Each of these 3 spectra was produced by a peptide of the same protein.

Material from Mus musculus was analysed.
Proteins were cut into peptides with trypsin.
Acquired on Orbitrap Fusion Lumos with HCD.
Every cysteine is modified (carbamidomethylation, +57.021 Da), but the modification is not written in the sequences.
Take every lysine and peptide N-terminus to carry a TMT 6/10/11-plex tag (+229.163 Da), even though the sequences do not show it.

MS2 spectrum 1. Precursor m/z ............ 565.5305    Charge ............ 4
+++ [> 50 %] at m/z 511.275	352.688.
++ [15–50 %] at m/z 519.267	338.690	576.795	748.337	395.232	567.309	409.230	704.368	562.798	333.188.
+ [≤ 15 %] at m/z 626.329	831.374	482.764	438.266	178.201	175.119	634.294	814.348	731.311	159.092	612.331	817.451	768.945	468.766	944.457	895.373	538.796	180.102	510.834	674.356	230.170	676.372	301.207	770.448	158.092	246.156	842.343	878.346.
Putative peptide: AHEHIFGMVLM[Oxidation]NDWSAR [99%]
Matched peaks:
158.092,y1-NH3
159.092,Imm-W
175.119,y1
230.170,cleaved tag
246.156,y2
301.207,b1
333.188,y3
352.688,b4++
409.230,b5++
438.266,b2
482.764,b6++
511.275,b7++
519.267,y4
567.309,b3
576.795,b8++
626.329,b9++
634.294,y5
676.372,a4
704.368,b4
731.311,y6-NH3
748.337,y6
817.451,b5
831.374,y7-CH4SO
878.346,y7-NH3
895.373,y7
944.457,y8-CH4SO

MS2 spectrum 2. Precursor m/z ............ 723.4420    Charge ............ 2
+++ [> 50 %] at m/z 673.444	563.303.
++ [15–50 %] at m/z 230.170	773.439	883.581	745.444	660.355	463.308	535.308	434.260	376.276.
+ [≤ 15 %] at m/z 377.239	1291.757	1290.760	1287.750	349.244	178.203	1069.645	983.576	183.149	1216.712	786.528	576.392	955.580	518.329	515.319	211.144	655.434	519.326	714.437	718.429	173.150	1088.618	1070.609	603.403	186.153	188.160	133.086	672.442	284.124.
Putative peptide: FGEPIPISK [99%]
Matched peaks:
183.149,int(PI-CO)
211.144,int(PI)
230.170,cleaved tag
284.124,int(GEP)
349.244,a1
376.276,y1
377.239,b1
434.260,b2
463.308,y2
535.308,a3
563.303,b3
576.392,y3
655.434,y4-H2O
660.355,b4
673.444,y4
714.437,p-H2O++
745.444,a5
773.439,b5
786.528,y5
883.581,y6
955.580,a7
983.576,b7
1069.645,y8
1070.609,b8

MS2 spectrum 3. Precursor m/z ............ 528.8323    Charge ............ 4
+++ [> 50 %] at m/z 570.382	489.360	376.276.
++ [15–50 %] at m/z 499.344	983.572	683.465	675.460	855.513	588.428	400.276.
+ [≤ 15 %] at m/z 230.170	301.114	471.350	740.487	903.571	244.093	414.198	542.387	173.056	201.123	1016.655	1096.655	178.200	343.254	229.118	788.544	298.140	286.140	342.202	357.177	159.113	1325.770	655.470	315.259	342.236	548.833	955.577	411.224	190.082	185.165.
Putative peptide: IGVAIGDQILDLSVIK [99%]
Matched peaks:
173.056,int(GD)
201.123,int(LS)
229.118,int(LD)
230.170,cleaved tag
244.093,int(DQ)
286.140,int(IGD)
301.114,int(GDQ)
315.259,a1
342.202,int(ILD)
343.254,b1
357.177,int(DQI)
376.276,y1
400.276,b2
414.198,int(IGDQ)
471.350,a3
489.360,y2
499.344,b3
542.387,a4
570.382,b4
588.428,y3
655.470,a5
675.460,y4
683.465,b5
740.487,b6
788.544,y5
855.513,b7
903.571,y6
955.577,a8
983.572,b8
1016.655,y7
1096.655,b9

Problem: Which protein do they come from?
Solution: Fumarylacetoacetase (Fah, P35505).

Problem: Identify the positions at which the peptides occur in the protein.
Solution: IGVAIGDQILDLSVIK (32-47), FGEPIPISK (212-220), AHEHIFGMVLMNDWSAR (221-237).

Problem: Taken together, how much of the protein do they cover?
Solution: Covered: 42 of 419 residues = 10%.